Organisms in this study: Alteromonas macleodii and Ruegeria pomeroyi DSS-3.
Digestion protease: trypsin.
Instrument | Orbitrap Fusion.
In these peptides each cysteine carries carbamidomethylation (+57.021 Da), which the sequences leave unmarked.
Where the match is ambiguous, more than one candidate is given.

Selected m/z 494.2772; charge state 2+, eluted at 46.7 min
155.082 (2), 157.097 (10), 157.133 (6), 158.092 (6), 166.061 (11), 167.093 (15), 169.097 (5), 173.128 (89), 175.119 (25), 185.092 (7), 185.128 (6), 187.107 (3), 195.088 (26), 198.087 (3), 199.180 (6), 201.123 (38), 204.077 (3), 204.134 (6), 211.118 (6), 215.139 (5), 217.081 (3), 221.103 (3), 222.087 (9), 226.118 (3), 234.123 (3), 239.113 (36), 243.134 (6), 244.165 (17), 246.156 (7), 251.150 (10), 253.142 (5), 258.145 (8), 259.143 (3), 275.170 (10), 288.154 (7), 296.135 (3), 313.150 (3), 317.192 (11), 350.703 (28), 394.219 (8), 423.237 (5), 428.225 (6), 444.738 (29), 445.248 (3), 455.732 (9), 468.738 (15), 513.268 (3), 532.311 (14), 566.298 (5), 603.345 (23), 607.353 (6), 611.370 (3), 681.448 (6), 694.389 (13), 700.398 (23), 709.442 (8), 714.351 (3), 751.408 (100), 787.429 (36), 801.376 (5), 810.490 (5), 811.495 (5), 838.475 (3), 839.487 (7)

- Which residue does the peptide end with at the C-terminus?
  K = lysine.

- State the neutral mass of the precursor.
  Take the m/z, subtract 1.00728, multiply what remains by 2, and you get 986.540 Da.

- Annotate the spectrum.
  204.134 y2 +GK, 275.170 y3 +A, 532.311 y6 +GSL, 603.345 y7 +A, 700.398 y8 +P, 350.703 y8²⁺, 787.429 y9 +S, 394.219 y9²⁺, 201.123 b2 +TV, 288.154 b3 +S, 513.268 b6 +PAG, 187.107 y2-NH3, 258.145 y3-NH3, 173.128 a2, 226.118 internal-PAG, 313.150 internal-SPAG

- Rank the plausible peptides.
  TVSPAGSLAGK - near certain, 99%
Apparently also in the isolation window: THGSALFTR [z=2] - 175.119 y1, 239.113 b2, 296.135 b3, 423.237 y3, 607.353 y5, 694.389 y6, 714.351 b7, 751.408 y7